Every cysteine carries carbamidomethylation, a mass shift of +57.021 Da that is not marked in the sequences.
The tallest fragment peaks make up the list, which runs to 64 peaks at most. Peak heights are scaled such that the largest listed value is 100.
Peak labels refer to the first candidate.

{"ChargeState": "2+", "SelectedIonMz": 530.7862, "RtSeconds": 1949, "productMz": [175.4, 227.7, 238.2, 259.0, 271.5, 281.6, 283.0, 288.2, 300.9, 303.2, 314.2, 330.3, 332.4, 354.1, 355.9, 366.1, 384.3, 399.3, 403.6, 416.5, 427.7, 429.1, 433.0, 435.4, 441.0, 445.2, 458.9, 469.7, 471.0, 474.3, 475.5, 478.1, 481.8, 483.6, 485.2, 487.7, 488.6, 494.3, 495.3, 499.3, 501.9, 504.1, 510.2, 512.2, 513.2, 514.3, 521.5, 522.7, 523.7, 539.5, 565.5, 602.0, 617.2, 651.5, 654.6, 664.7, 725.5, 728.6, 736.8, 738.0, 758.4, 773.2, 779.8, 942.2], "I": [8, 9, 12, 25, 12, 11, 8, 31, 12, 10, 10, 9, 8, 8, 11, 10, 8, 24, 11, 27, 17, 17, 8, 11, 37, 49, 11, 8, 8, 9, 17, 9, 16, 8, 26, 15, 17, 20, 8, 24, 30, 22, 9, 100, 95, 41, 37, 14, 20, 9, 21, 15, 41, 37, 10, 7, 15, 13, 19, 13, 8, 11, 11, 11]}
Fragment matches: 288.2 is y2, 504.1 is y4, 617.2 is y5, 773.2 is b7, 521.5 is prec-H2O²⁺
Best match: TDNILDTIR, probable, 95%
Monoisotopic mass: 1059.5560 Da

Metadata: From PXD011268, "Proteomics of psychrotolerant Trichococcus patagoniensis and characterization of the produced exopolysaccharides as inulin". Taxon: Trichococcus patagoniensis. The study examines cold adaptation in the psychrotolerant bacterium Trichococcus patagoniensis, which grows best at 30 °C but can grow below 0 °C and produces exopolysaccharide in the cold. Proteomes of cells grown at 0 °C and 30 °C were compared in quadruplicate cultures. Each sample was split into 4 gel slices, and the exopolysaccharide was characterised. Cells lysed by French press; 40 µg protein run briefly on SDS gel, Coomassie stained, reduced and carbamidomethylated, cut into 4 slices, in-gel trypsin digestion; nanoLC–LTQ-Orbitrap XL MS/MS. Conditions of this sample: strain: DSM 18806T; material: cells; treatment: growth at 30 °C; extract: French press lysate, in-gel tryptic digest; fraction: gel slice c. Protease used: trypsin. Method used for fragmentation: CID. Fragment tolerance: 0.5 m/z.